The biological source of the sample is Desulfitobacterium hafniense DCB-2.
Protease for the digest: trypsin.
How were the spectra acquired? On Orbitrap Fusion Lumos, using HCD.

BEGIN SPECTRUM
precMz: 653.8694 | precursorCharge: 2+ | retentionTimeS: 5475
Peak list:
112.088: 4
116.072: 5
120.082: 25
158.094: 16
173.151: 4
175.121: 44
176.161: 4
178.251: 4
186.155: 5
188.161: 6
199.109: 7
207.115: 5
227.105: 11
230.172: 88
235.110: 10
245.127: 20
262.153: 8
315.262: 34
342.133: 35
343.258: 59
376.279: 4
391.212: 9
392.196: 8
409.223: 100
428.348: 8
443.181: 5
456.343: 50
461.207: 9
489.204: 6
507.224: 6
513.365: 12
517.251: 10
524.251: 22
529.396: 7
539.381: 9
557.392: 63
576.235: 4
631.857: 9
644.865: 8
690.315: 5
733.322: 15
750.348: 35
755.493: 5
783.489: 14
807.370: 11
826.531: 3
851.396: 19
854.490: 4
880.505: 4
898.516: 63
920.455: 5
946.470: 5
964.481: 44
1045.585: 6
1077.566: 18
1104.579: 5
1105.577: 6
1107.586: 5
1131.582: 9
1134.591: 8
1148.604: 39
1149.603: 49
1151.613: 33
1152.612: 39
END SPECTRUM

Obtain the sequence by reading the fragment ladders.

A neutral mass of 1305.724 Da follows from the precursor at m/z 653.8694 with charge 2+.

In the y series, reading runs from the C-terminus and begins at water plus a proton (19.018):
y1 175.121: +156.103 = R
y2 262.153: +87.032 = S
y3 409.223: +147.070 = F
y4 524.251: +115.028 = D
y6 750.348: +226.097 = possibly E + P (order not shown)
y7 851.396: +101.048 = T
y8 964.481: +113.085 = L/I
From the last y ion to the whole peptide (MH+): 342.25 = L/I with the terminal +229.16

b series, N-terminal residue first, counted from a proton (1.007):
b1 343.258: +342.251 = L/I with the terminal +229.16
b2 456.343: +113.085 = L/I
b3 557.392: +101.049 = T
b5 783.489: +226.097 = possibly E + P (order not shown)
b6 898.516: +115.027 = D
b7 1045.585: +147.069 = F
Difference between MH+ less water and the last b ion: 243.14 = possibly R + S (order not shown)

Combined: [TMT6plex]-LLT[226.097]DFSR. These steps give only the mass of each gap. I and L are not distinguished.

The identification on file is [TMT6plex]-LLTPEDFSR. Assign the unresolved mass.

The gap of 226.097 is PE, calculated 226.095.
The whole peptide comes to 1305.713 Da, against 1305.724 measured.

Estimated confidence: 99%
Labelled peaks: imm(R-NH3) 112.088; imm(F) 120.082; y1-NH3 158.094; y1 175.121; int TP 199.109; int FS-CO 207.115; int PE 227.105; intact tag 230.172; int FS 235.110; y2-NH3 245.127; y2 262.153; a1 315.262; int PED 342.133; b1 343.258; y3-H2O 391.212; y3-NH3 392.196; y3 409.223; a2 428.348; int TPED 443.181; b2 456.343; int PEDF 489.204; y4-NH3 507.224; y4 524.251; a3 529.396; b3-H2O 539.381; b3 557.392; int PEDFS 576.235; precursor-H2O++ 644.865; y6-NH3 733.322; y6 750.348; a5 755.493; b5 783.489; y7 851.396; b6-H2O 880.505; b6 898.516; y8-H2O 946.470; y8 964.481; b7 1045.585